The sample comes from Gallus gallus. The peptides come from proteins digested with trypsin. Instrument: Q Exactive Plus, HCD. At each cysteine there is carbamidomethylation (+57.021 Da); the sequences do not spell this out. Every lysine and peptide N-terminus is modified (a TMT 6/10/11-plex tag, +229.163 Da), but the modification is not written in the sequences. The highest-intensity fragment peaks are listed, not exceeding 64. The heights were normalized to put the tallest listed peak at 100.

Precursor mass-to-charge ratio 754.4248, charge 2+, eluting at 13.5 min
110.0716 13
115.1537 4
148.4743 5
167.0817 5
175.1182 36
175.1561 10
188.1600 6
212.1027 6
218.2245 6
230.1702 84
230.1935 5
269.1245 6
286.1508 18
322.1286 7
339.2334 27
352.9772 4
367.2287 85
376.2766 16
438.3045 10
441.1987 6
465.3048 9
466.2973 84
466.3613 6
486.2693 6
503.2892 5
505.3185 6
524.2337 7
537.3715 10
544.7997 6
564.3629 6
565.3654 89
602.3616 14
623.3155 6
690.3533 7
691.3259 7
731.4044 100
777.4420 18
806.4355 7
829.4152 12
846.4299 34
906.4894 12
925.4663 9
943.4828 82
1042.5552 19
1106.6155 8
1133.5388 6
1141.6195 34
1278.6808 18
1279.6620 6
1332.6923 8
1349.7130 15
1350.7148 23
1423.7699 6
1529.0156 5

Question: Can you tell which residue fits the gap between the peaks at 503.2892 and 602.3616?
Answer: The observed gap, 99.0724, agrees with the residue mass of valine (V), 99.0684.

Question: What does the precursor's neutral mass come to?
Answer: The calculation (m/z − 1.00728) × 2 returns 1506.835 Da.

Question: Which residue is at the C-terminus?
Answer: R, that is, arginine.

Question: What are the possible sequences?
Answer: HVVPN(deam)EVTVQR, 0.99

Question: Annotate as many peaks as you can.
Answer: 110.0716 is imm(H); 175.1182 is y_1; 230.1702 is cleaved tag; 286.1508 is y_2-NH3; 339.2334 is a_1; 367.2287 is b_1; 438.3045 is a_2; 441.1987 is int. VPN(deam)E; 466.2973 is b_2; 486.2693 is y_4-NH3; 503.2892 is y_4; 537.3715 is a_3; 544.7997 is b_8-H2O++; 565.3654 is b_3; 602.3616 is y_5; 731.4044 is y_6; 777.4420 is b_5; 846.4299 is y_7; 906.4894 is b_6; 925.4663 is y_8-H2O; 943.4828 is y_8; 1042.5552 is y_9; 1141.6195 is y_10

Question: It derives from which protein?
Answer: Gelsolin (GSN, O93510), residues 174 to 184.

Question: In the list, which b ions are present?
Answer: b1, b2, b3, b5 and b6.

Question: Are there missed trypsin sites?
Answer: None present.